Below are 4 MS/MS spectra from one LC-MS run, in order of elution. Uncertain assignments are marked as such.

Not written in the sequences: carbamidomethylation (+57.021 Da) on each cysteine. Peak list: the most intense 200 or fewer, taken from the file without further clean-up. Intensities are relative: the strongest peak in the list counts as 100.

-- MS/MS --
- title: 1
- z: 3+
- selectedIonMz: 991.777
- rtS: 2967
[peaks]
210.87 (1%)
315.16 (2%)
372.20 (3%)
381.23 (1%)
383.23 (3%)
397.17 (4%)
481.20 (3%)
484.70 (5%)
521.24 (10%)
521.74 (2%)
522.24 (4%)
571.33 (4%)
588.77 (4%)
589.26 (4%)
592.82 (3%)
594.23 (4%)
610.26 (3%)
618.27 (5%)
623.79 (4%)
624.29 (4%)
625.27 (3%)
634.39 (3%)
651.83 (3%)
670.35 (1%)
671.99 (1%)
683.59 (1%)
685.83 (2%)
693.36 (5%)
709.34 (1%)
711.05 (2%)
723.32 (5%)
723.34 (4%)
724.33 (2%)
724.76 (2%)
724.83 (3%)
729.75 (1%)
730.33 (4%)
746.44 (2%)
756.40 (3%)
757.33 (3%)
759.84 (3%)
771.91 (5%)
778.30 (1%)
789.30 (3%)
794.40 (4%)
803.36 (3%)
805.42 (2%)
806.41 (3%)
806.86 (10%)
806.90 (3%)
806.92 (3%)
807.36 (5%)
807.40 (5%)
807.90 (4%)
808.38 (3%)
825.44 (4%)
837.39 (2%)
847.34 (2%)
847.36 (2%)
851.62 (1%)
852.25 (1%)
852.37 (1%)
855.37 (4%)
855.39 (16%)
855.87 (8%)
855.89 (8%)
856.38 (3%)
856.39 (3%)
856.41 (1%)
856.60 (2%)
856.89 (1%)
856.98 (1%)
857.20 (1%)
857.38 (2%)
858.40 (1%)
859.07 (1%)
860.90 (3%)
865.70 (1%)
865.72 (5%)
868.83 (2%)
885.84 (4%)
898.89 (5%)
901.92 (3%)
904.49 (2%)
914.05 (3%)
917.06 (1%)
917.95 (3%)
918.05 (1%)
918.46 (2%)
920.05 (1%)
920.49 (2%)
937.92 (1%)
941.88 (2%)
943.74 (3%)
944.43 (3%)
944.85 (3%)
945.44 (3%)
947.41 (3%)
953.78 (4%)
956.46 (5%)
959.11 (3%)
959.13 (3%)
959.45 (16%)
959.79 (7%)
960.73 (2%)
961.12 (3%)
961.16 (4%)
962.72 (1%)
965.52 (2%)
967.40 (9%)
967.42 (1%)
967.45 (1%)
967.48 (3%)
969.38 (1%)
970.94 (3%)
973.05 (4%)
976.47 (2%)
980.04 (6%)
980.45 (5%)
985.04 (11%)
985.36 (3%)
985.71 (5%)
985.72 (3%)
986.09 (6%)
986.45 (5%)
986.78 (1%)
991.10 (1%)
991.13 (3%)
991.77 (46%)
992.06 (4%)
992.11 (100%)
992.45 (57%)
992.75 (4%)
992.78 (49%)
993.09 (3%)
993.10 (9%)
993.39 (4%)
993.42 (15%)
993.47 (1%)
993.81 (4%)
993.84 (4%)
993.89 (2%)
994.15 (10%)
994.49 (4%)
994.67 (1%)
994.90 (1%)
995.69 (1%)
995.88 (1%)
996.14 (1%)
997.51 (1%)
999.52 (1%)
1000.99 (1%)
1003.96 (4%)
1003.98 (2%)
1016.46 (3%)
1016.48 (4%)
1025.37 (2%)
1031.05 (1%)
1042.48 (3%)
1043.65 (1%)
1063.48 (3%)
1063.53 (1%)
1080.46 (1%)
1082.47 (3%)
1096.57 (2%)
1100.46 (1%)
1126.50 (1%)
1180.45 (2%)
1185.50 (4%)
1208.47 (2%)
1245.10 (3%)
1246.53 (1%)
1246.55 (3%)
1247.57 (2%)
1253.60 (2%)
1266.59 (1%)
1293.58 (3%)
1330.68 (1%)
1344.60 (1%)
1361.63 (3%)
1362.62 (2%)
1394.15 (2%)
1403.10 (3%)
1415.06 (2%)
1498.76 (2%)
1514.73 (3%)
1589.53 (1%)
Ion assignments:
381.23 → y3 +PHK
847.36 → y7
944.43 → y8 +P
521.24 → y9^2+ +P
1208.47 → y10 +S[Phospho]
806.86 → y14^2+
855.39 → y15^2+ +P
898.89 → y16^2+ +S
947.41 → y17^2+ +P
1003.98 → y18^2+ +L
481.20 → b4
610.26 → b5 +E
723.34 → b6 +L
852.37 → b7 +E
967.40 → b8 +D
1080.46 → b9 +L
589.26 → b10^2+ +P
1361.63 → b12 +SP
709.34 → y13-H3PO4^2+
1514.73 → y14-H3PO4
806.41 → y15-H3PO4^2+
1246.55 → b11-H2O
623.79 → b11-H2O^2+
917.95 → b17-H3PO4^2+
1063.53 → b20-H3PO4^2+
959.13 → prec-H3PO4^3+
986.09 → prec-NH3^3+
991.77 → prec^3+
521.74 → y9^2+ isotope
624.29 → b11-H2O^2+ isotope
724.33 → b6 isotope
806.90 → y15-H3PO4^2+ isotope
807.36 → y14^2+ isotope
807.40 → y15-H3PO4^2+ 2nd isotope
807.90 → y15-H3PO4^2+ 3rd isotope
855.89 → y15^2+ isotope
856.39 → y15^2+ 2nd isotope
856.89 → y15^2+ 3rd isotope
992.11 → prec^3+ isotope
992.45 → prec^3+ 2nd isotope
992.78 → prec^3+ 3rd isotope
Proposed peptide: EVHDELEDLPSPPPPLS[Phospho]PPPTTS[Phospho]PHK (moderate, 75%); else EVHDELEDLPSPPPPLS[Phospho]PPPTT[Phospho]SPHK (very low, 10%); else EVHDELEDLPSPPPPLS[Phospho]PPPT[Phospho]TSPHK (very low, 5%)
The site of the modification is ambiguous.

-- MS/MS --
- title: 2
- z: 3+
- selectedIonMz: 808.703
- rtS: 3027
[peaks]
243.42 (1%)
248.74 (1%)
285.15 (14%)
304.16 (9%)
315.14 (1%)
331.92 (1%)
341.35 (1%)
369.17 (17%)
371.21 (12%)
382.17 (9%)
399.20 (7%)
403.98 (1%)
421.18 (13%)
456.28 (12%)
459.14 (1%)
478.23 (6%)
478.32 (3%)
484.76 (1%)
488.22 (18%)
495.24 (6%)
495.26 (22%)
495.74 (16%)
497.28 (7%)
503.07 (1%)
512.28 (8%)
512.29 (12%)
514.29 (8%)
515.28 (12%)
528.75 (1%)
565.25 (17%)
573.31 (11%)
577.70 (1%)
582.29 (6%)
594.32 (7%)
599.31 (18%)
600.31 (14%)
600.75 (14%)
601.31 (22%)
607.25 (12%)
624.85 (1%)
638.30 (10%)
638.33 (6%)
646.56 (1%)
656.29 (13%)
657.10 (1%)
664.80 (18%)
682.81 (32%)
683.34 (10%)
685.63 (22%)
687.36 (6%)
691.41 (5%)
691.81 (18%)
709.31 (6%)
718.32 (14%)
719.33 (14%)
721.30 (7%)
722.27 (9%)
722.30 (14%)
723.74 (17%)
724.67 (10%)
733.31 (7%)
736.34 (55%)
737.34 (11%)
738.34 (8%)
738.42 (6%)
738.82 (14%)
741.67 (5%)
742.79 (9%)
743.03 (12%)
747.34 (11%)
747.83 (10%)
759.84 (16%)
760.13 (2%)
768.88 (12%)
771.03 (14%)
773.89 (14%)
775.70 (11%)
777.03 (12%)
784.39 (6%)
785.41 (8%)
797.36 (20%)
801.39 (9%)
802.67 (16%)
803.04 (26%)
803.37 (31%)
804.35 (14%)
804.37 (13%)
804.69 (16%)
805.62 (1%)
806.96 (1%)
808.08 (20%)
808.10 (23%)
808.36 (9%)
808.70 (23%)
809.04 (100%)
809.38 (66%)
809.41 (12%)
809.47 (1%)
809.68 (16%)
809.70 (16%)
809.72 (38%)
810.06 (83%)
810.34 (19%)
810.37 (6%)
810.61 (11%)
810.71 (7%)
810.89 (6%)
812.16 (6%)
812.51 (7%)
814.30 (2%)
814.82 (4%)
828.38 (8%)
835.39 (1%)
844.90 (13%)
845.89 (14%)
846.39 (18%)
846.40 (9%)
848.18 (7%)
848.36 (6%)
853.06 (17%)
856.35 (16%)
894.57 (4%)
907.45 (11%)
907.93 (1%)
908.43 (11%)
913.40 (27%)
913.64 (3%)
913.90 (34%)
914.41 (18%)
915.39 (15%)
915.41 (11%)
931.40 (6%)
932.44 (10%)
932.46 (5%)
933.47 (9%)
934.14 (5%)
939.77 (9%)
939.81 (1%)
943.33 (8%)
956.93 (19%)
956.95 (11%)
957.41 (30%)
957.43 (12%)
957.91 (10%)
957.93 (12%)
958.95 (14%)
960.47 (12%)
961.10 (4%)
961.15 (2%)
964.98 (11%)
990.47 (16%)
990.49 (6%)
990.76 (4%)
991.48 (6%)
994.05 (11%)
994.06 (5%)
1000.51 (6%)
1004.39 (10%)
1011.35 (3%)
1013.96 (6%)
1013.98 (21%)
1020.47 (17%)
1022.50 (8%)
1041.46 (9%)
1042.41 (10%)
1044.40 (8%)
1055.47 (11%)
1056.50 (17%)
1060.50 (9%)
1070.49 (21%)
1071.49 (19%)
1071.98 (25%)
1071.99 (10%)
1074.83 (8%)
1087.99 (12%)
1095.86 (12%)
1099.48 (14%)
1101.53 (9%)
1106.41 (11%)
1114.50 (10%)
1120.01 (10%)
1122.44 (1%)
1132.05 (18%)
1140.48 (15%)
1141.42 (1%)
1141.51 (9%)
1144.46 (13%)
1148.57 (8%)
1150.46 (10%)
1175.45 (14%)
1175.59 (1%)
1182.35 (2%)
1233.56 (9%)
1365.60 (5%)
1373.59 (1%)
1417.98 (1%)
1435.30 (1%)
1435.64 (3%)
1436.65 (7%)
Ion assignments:
304.16 → y2 +ER
736.34 → y6
835.39 → y7 +V
932.44 → y8 +P
495.24 → y9^2+ +G
1435.64 → b14
718.32 → y6-H2O
1055.47 → y20-NH3^2+
1233.56 → b12-NH3
803.04 → prec-NH3^3+
808.70 → prec^3+
737.34 → y6 isotope
738.34 → y6 2nd isotope
803.37 → prec-NH3^3+ isotope
Proposed peptide: SLPS[Phospho]PSLSSSVQGQGPVTMEAER (very low, 15%); else S[Phospho]LPSPSLSSSVQGQGPVTMEAER (very low, 15%); else LSAEEMGLVAQHPS[Phospho]AFDRVMR (very low, 10%); else SLPSPSLSSS[Phospho]VQGQGPVTMEAER (very low, 10%); else another sequence or form (low, 50%)

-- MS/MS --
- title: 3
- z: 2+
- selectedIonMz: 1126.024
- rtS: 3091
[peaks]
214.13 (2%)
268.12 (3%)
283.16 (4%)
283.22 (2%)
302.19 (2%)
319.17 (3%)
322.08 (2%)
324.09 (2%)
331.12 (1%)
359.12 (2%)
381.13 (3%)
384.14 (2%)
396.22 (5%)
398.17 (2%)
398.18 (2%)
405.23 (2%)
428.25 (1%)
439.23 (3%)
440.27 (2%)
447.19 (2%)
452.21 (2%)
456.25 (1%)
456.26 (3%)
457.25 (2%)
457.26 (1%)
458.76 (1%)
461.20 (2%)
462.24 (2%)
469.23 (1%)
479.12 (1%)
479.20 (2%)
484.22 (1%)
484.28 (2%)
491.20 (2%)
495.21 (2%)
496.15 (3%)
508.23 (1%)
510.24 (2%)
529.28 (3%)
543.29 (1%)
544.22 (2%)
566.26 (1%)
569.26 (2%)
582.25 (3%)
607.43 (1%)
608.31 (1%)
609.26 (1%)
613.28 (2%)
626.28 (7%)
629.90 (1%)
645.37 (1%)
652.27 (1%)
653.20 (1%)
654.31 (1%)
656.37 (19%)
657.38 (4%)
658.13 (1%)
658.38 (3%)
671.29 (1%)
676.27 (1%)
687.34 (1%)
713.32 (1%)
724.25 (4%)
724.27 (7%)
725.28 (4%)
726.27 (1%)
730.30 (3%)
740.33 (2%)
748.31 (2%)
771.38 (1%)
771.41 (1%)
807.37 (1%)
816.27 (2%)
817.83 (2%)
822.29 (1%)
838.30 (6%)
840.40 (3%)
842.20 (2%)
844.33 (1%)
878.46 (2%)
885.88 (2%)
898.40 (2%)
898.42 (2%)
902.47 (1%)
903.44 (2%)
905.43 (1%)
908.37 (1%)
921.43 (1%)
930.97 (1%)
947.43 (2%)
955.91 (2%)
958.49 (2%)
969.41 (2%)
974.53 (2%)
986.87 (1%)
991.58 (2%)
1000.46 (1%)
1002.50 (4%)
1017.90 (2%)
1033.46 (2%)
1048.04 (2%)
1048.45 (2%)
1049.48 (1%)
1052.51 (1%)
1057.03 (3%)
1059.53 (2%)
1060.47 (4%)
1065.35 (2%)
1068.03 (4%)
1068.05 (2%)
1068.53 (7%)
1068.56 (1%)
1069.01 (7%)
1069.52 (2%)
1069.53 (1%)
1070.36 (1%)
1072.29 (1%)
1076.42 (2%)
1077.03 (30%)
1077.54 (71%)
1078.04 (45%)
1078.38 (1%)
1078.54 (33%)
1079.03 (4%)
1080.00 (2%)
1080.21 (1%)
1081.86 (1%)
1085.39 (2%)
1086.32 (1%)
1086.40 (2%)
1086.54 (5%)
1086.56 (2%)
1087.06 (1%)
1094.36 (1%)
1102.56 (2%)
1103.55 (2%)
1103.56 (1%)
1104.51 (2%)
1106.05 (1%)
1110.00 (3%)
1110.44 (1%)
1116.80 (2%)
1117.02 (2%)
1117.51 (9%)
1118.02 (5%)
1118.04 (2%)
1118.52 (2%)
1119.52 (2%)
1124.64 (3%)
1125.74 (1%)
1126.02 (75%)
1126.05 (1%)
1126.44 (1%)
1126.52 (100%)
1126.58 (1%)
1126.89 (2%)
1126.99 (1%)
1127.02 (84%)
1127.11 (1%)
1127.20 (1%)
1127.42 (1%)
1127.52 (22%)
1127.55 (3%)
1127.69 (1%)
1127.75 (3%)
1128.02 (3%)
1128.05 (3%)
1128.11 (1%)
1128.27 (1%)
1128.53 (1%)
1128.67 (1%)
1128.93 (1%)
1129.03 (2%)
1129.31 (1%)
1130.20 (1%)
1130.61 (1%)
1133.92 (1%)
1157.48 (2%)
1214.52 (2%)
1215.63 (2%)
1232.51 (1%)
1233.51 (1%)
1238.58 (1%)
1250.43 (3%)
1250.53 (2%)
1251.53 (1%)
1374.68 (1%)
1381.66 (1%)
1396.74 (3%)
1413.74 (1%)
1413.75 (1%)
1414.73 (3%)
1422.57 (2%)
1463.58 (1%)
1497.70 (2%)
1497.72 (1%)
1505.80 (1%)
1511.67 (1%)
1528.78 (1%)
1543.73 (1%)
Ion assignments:
456.26 → y4
543.29 → y5 +S
656.37 → y6 +I
771.41 → y7 +D
1102.56 → y10 +TVM
1215.63 → y11 +L
1413.74 → y13 +PT
878.46 → y16^2+ +IDN
214.13 → b2 +RG
381.13 → b3 +S[Phospho]
496.15 → b4 +D
724.27 → b6 +ID
838.30 → b7 +N
1250.53 → b11
898.40 → b16^2+
439.23 → y4-NH3
398.18 → b4-H3PO4
479.12 → b4-NH3
626.28 → b6-H3PO4
740.33 → b7-H3PO4
1232.51 → b11-H2O
1497.70 → b14-H3PO4
1077.03 → prec-H3PO4^2+
1117.02 → prec-H2O^2+
1117.51 → prec-NH3^2+
1126.02 → prec^2+
447.19 → internal-TVMD
457.26 → y4 isotope
657.38 → y6 isotope
658.38 → y6 2nd isotope
725.28 → b6 isotope
1077.54 → prec-H3PO4^2+ isotope
1078.04 → prec-H3PO4^2+ 2nd isotope
1078.54 → prec-H3PO4^2+ 3rd isotope
1103.56 → y10 isotope
1118.02 → prec-NH3^2+ isotope
1118.52 → prec-NH3^2+ 2nd isotope
1126.52 → prec^2+ isotope
1233.51 → b11-H2O isotope
1251.53 → b11 isotope
Proposed peptide: RGS[Phospho]DIDNPTLTVMDISPPSR (very high, 99%)
Share of listed intensity explained: 54%

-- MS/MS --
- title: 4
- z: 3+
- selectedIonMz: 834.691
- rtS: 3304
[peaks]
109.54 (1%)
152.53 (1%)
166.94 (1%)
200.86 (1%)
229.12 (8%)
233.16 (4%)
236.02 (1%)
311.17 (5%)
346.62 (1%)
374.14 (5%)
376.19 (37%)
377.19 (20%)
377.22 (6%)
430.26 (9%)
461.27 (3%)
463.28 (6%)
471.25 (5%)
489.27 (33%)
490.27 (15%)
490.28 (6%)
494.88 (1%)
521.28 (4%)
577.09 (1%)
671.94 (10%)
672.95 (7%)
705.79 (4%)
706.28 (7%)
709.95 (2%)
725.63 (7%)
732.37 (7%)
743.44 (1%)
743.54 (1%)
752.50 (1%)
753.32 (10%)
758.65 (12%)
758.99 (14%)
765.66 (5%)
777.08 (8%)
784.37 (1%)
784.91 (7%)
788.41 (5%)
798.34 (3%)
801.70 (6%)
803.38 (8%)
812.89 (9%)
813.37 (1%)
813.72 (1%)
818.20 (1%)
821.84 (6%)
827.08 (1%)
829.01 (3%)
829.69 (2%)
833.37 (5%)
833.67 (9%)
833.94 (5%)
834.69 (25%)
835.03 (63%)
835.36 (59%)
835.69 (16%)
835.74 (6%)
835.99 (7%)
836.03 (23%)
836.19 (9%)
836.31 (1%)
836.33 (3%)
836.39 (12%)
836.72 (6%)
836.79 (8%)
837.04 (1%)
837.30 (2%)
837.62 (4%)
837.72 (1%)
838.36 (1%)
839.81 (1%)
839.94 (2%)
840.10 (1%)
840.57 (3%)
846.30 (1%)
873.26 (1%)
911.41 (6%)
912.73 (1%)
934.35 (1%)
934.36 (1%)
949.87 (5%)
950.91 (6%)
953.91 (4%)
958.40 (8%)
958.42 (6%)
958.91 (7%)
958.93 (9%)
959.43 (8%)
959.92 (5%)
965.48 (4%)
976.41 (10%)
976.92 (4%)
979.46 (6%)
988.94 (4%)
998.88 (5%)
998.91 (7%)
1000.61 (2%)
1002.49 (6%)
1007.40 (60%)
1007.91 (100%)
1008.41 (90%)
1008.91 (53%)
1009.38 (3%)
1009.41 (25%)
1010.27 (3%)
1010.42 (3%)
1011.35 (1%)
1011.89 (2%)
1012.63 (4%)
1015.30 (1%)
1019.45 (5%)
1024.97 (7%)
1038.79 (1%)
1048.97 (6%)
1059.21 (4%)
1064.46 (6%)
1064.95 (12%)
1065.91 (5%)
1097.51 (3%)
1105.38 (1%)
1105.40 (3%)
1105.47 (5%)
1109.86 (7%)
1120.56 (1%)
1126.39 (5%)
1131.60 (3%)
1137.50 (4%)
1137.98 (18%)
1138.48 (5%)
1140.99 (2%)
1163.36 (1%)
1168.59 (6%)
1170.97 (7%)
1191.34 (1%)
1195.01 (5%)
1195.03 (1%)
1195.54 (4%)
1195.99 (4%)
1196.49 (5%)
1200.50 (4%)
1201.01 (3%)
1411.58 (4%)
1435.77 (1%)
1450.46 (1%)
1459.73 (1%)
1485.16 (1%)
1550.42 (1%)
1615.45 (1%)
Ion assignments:
430.26 → y4
798.34 → y7 +NSS[Phospho]
911.41 → y8 +L
705.79 → y12^2+
1007.40 → y17^2+
1137.50 → y19^2+ +FL
1195.01 → y20^2+ +D
229.12 → b2 +LD
376.19 → b3 +F
489.27 → b4 +L
949.87 → y16-H2O^2+
958.42 → y17-H3PO4^2+
998.88 → y17-NH3^2+
813.37 → prec-CH4SO^3+
829.01 → prec-NH3^3+
834.69 → prec^3+
377.19 → b3 isotope
490.27 → b4 isotope
835.03 → prec^3+ isotope
835.36 → prec^3+ 2nd isotope
835.69 → prec^3+ 3rd isotope
958.93 → y17-H3PO4^2+ isotope
959.43 → y17-H3PO4^2+ 2nd isotope
1007.91 → y17^2+ isotope
1008.41 → y17^2+ 2nd isotope
1008.91 → y17^2+ 3rd isotope
Proposed peptide: LDFLPEM[Oxidation]MVDHCSLNSS[Phospho]PVSK (low, 55%); else LDFLPEMM[Oxidation]VDHCSLNS[Phospho]SPVSK (very low, 15%); else LDFLPEM[Oxidation]MVDHCSLNS[Phospho]SPVSK (very low, 15%); else another sequence or form (very low, 15%)
The site of the modification is ambiguous.

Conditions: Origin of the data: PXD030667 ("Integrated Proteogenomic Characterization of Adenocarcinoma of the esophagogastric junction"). This sample is of Homo sapiens origin. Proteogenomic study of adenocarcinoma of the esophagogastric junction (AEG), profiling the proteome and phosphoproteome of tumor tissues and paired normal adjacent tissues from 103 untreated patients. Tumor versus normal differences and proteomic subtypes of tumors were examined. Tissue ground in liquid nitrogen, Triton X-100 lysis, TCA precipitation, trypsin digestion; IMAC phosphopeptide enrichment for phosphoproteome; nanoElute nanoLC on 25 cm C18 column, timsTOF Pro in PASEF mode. Proteins were subjected to digestion with trypsin.